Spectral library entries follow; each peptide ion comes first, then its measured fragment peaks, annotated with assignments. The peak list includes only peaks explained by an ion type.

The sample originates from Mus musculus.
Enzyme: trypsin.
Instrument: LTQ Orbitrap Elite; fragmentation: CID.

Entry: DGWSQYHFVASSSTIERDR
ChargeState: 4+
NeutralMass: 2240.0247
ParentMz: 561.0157
mz_values: [159.092, 301.130, 341.125, 359.136, 428.157, 446.169, 482.248, 502.258, 518.003, 518.254, 525.762, 551.741, 574.226, 599.297, 610.817, 628.308, 684.351, 690.334]
intensity_values: [1, 4, 8, 15, 3, 2, 1, 4, 10, 9, 4, 2, 2, 6, 3, 100, 11, 19]
annotation: ["imm W", "internal YH", "b3-H2O", "b3", "b4-H2O", "b4", "y8^2", "y13^3", "y17^4", "y17^4+i", "y9^2", "b9-H2O^2", "b5", "y15^3", "y11^2", "y16^3", "y12^2", "y17^3"]
Probability: 0.99